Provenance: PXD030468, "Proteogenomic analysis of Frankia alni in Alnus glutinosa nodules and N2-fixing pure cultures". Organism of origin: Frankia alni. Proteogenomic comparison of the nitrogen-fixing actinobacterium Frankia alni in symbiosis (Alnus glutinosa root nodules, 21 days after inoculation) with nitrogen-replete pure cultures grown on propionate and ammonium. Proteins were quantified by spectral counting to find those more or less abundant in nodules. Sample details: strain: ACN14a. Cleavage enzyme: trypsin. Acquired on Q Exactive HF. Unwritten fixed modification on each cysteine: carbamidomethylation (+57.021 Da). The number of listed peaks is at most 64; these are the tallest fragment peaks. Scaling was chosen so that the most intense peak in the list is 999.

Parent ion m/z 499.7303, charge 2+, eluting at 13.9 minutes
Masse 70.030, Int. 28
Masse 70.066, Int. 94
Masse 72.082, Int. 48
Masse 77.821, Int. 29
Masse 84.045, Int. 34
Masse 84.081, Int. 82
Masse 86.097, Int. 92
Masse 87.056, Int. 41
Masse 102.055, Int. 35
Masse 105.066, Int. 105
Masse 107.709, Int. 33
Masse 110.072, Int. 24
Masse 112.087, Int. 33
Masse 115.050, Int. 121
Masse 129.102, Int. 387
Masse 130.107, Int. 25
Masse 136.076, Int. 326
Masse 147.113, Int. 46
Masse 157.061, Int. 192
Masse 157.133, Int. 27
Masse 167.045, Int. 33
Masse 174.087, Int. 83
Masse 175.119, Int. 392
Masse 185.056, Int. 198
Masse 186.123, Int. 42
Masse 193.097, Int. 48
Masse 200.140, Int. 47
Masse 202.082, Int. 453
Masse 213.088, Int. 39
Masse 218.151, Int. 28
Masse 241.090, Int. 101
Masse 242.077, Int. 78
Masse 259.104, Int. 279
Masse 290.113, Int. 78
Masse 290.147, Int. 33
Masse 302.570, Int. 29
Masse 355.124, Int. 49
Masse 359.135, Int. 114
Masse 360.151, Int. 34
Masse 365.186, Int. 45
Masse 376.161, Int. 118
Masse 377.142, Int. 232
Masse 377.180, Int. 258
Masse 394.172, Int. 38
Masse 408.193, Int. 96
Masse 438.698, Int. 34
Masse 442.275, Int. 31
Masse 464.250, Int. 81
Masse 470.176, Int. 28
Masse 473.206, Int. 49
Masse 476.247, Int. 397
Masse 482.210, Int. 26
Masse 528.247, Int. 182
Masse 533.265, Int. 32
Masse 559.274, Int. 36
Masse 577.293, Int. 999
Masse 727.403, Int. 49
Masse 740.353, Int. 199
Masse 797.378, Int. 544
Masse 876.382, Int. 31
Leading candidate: SNGYTVSDR (prob. 0.99)
Calculated monoisotopic mass: 997.4465 Da
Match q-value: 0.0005
Protein's organism: Frankia alni
Observed mass: 997.446 Da
Marked peaks: [(175.119, "y1"), (290.147, "y2"), (377.180, "y3"), (476.247, "y4"), (577.293, "y5"), (740.353, "y6"), (797.378, "y7"), (202.082, "b2"), (259.104, "b3"), (360.151, "y3-17"), (185.056, "b2-17"), (241.090, "b3-18"), (242.077, "b3-17"), (174.087, "a2"), (72.082, "imm V"), (87.056, "imm N"), (112.087, "imm R-17"), (136.076, "imm Y")]